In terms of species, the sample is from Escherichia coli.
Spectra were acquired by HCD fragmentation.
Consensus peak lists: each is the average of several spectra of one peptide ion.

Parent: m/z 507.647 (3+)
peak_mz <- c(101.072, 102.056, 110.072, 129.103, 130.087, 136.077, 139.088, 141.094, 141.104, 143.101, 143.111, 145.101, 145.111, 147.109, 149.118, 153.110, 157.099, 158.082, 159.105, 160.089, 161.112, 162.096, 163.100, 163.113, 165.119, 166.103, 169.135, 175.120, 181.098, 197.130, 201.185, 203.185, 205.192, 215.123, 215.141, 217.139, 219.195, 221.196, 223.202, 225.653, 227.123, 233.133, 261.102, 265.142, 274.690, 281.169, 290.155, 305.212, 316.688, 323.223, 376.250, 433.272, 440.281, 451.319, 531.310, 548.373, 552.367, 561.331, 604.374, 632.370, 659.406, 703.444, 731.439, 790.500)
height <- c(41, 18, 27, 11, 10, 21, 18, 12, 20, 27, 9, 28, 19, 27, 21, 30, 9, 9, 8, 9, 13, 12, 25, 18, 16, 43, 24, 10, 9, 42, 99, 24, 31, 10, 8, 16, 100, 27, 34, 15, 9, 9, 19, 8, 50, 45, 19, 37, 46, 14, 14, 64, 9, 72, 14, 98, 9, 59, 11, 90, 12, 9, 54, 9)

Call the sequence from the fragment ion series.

The neutral mass of the precursor (m/z 507.647, 3+) is 1519.919 Da.

y fragments, read from the C-terminus, starting with one water and one proton (19.018):
y1 451.319: +432.301 = K(+304.21)
y2 548.373: +97.054 = P
y4 790.500: +242.127 = possibly E + L/I (order not shown)
From the last y ion up to MH+: 730.43 = a gap, not read here

The b ladder begins at 1.007 (a proton) and is read from the N-terminus:
b1 433.272: +432.265 = Q with the terminal +304.21
b2 561.331: +128.059 = Q
b3 632.370: +71.039 = A
b4 731.439: +99.069 = V

Sequence with mass gaps: (itraq8)-QQAV<242.127>PK(itraq8).

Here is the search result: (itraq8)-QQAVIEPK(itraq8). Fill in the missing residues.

242.127 = IE (calculated 242.127)
Its calculated mass is 1519.918 Da, and the precursor gives 1519.919.

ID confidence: confident, 99%
Explained peaks: 101.072: imm Q; 102.056: imm E; 274.690: y2²⁺; 305.212: whole tag; 433.272: b1; 451.319: y1; 548.373: y2; 561.331: b2; 604.374: a3; 632.370: b3; 659.406: y3-H2O; 703.444: a4; 731.439: b4; 790.500: y4